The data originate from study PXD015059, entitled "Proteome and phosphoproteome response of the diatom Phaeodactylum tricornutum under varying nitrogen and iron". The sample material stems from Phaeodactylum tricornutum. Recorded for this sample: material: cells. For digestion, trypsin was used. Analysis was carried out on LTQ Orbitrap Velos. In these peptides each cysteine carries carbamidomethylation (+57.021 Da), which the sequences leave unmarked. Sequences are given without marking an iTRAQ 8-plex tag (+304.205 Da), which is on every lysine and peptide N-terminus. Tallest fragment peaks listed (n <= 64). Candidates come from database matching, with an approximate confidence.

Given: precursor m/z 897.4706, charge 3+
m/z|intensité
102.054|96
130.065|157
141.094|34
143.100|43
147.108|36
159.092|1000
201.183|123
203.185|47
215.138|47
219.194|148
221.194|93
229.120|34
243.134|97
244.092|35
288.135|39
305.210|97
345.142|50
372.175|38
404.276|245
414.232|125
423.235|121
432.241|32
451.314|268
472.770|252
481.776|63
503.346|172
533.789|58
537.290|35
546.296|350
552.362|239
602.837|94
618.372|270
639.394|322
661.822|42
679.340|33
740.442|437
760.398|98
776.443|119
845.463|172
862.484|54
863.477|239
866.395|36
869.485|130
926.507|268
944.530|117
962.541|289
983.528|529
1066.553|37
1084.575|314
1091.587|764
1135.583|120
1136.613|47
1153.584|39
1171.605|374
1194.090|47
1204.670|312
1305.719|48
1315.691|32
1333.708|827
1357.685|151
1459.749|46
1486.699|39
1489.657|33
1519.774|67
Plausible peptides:
1. VVDGTSVELEWSTGGETSTK, 0.99
Modifications: only the fixed ones | Precursor mass error: -0.3 ppm | Explained intensity: 77% | Cleavages seen: 18 of 19 | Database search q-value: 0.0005 | Source protein: Uncharacterized protein (PTTT1_LOCUS19524, A0A8J9TKH5) | Protein positions: 153-172 | Observed mass: 2689.390 Da | Residues the ladder does not order: G4-T5
Ions assigned: 102.05 (immonium E); 159.09 (immonium W); 215.14 (internal EL-28); 243.13 (internal EL); 244.09 (internal GGE); 305.21 (whole tag); 372.18 (internal ELE); 404.28 (b1); 451.31 (y1); 503.35 (b2); 533.79 (y8-18(2+)); 552.36 (y2); 618.37 (b3); 639.39 (y3); 679.34 (y10(2+)); 740.44 (y4); 776.44 (b5); 845.46 (b6-18); 863.48 (b6); 869.49 (y5); 926.51 (y6); 944.53 (b7-18); 962.54 (b7); 983.53 (y7); 1066.55 (y8-18); 1084.58 (y8); 1091.59 (b8); 1153.58 (y9-18); 1171.61 (y9); 1204.67 (b9); 1305.72 (a10); 1315.69 (b10-18); 1333.71 (b10); 1357.69 (y10); 1519.77 (b11)